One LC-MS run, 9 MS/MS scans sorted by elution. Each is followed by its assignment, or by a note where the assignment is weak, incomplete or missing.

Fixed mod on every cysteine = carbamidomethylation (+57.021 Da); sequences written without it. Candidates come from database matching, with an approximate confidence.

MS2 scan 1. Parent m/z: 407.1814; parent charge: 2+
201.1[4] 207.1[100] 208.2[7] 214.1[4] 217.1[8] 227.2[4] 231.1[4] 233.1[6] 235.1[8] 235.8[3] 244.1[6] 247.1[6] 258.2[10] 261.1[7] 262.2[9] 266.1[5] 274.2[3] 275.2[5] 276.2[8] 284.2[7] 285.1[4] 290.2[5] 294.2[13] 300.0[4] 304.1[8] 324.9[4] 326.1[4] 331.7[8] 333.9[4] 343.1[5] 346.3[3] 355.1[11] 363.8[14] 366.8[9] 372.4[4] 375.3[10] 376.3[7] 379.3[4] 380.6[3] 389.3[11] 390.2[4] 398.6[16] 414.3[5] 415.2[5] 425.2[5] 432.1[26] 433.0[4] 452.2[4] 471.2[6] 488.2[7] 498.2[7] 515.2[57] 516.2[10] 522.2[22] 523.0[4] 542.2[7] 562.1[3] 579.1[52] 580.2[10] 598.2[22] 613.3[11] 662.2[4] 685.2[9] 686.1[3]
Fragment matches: no assignments
Candidates: unassigned

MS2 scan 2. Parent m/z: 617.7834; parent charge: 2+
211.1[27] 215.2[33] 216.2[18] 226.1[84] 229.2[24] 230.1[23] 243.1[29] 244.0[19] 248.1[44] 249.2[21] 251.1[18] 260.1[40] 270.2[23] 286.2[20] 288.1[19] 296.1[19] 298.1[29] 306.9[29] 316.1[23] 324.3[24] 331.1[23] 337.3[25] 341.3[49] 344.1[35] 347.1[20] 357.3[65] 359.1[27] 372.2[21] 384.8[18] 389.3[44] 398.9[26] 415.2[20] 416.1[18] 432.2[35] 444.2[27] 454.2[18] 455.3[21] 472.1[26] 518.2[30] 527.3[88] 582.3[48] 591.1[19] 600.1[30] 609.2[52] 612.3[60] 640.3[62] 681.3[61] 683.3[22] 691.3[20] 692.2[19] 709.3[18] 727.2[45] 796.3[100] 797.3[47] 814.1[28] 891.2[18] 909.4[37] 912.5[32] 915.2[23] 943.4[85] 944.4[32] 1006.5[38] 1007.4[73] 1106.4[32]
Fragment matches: no assignments
Candidates: none found

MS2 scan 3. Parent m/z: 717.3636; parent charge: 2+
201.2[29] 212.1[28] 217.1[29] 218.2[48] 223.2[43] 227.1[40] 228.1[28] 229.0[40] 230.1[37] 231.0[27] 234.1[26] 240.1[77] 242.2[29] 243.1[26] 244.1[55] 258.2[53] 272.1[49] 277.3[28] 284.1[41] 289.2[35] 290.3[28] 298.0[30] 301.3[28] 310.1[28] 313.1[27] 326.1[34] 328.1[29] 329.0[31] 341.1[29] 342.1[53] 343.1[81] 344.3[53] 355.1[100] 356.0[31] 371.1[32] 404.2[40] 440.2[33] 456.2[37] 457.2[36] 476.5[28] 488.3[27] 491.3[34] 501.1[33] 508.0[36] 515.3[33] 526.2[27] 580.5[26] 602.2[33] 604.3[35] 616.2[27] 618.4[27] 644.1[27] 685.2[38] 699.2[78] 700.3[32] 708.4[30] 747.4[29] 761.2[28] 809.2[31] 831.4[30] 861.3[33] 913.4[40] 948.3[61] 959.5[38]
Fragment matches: no assignments
Candidates: no peptide assigned

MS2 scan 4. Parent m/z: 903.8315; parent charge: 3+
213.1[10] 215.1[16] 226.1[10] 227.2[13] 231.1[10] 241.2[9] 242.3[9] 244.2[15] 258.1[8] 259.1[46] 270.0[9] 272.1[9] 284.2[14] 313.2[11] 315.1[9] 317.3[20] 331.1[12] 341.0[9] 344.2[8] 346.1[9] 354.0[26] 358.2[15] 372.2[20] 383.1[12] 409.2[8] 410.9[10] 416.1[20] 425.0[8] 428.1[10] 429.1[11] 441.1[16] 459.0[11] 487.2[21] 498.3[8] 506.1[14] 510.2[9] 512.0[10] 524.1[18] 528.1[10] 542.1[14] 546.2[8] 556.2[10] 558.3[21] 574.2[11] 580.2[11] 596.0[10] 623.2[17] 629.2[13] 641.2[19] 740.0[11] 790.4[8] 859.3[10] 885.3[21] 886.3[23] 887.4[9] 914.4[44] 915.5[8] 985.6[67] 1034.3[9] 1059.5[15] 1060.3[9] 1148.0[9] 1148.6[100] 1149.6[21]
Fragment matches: no assignments
Candidates: none found

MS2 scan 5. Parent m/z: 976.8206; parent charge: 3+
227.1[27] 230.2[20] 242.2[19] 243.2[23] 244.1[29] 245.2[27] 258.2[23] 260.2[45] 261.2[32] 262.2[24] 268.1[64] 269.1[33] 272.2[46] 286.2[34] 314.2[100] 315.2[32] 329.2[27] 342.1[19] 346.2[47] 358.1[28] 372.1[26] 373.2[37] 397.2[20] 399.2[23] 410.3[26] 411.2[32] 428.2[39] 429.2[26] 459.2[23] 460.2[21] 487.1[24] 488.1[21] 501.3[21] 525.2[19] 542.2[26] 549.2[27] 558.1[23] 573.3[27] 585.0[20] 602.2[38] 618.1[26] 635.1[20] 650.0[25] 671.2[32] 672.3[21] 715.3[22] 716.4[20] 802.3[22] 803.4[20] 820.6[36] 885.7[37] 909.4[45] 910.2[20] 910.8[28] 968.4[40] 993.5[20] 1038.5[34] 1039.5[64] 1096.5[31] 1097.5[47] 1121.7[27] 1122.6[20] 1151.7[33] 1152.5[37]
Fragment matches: no assignments
Candidates: unassigned

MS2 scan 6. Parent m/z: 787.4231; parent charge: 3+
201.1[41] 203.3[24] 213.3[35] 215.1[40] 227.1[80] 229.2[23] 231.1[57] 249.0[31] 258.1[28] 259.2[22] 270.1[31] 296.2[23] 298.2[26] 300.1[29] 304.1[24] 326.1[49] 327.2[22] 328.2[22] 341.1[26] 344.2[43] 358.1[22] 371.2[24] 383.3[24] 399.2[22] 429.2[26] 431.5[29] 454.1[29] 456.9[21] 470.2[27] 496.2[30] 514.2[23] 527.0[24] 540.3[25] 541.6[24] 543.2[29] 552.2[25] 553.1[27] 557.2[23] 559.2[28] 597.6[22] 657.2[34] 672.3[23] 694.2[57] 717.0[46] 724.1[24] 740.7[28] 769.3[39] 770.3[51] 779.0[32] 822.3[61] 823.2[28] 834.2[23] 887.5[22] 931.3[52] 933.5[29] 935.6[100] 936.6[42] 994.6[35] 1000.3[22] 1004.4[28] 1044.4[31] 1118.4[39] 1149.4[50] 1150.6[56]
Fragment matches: no assignments
Candidates: no reliable match

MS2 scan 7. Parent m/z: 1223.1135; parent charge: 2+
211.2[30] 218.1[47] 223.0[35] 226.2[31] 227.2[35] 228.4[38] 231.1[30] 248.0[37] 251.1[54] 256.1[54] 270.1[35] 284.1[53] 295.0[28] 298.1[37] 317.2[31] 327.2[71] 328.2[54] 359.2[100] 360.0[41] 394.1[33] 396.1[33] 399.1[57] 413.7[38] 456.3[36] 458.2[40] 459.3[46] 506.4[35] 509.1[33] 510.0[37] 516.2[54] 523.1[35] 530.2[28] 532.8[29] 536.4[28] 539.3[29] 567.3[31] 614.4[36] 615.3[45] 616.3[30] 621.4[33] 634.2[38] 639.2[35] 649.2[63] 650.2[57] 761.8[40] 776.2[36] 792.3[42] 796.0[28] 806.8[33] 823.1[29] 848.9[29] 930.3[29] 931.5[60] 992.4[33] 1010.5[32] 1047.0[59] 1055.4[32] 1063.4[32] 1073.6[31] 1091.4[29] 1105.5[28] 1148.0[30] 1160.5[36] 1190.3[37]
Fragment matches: no assignments
Candidates: none found

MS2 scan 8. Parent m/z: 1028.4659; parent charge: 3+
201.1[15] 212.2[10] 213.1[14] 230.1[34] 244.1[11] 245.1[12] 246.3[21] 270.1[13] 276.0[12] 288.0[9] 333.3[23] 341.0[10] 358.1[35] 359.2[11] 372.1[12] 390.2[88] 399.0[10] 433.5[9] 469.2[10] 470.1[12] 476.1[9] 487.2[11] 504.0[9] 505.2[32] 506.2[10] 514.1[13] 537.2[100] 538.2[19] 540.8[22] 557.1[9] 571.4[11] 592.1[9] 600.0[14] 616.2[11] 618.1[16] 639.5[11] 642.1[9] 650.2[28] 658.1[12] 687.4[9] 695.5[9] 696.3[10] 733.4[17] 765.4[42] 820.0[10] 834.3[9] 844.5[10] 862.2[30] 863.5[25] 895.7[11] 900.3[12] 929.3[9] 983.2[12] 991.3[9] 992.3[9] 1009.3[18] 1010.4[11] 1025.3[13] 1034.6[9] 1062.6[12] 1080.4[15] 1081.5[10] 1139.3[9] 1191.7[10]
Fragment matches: no assignments
Candidates: not identified

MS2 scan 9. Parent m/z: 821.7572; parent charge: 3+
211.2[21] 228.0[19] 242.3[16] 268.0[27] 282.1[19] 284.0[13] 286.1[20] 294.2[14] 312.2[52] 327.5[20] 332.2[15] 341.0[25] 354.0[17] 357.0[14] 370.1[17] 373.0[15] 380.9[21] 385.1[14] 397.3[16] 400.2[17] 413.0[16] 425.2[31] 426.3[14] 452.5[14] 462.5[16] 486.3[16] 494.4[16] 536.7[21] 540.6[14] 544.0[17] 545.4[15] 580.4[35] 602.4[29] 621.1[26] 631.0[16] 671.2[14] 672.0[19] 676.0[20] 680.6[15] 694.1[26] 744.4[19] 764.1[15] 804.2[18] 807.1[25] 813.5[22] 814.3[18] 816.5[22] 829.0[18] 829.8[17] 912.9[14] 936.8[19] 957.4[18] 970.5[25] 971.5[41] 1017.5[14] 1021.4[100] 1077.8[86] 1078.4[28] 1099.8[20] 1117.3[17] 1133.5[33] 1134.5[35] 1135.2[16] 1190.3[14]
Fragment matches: no assignments
Candidates: not identified

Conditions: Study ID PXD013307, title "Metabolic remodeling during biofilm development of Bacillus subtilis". The sample analysed here came from Bacillus subtilis subsp. subtilis NCIB 3610 = ATCC 6051 = DSM 10. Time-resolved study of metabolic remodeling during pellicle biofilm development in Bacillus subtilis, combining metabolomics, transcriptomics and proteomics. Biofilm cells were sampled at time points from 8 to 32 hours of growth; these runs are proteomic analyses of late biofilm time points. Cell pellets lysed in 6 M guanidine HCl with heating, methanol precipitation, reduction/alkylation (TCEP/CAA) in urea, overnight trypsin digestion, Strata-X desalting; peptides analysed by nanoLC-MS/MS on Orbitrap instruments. Recorded for this sample: strain: NCIB 3610; material: pellicle biofilm cells; time: 28 h. Proteolytic enzyme: trypsin. Fragmentation type: HCD. Low-resolution MS/MS; allow 0.5 m/z on fragment masses.